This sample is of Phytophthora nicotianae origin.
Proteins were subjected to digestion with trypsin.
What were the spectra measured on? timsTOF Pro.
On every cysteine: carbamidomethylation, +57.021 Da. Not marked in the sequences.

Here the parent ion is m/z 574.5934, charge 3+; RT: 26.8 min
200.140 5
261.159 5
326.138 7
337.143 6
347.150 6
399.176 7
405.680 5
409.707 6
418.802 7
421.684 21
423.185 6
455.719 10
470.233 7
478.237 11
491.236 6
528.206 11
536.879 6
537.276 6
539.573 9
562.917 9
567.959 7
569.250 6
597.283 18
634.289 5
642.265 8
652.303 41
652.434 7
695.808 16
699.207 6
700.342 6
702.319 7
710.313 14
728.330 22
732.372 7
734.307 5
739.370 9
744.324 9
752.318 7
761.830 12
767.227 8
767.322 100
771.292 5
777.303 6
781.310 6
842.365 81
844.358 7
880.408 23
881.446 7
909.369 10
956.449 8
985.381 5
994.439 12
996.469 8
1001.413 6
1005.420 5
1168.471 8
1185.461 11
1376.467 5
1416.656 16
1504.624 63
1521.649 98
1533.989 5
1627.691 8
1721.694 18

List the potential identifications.
SLMHQMNLDDFENK
Match probability: 99%

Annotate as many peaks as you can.
261.159 = y2; 421.684 = b7 2+; 478.237 = b8 2+; 528.206 = int(MHQM); 537.276 = y4; 597.283 = b5; 634.289 = y5-H2O; 652.303 = y5; 695.808 = y11 2+; 710.313 = b6-H2O; 728.330 = b6; 752.318 = y12-H2O 2+; 767.322 = y6; 842.365 = b7; 880.408 = y7; 994.439 = y8; 1168.471 = b10-NH3; 1504.624 = y12-NH3; 1521.649 = y12

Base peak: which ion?
You are looking at y6 at m/z 767.322, which corresponds to the last 6 residues (DDFENK), charge 1+.

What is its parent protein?
ABC transporter domain-containing protein (L914_08969, W2NBW0), residues 1658 to 1671 (other genes whose proteins hold it: 4).

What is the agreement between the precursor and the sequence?
We calculate m/z 574.5922, so the error is +2.0 ppm.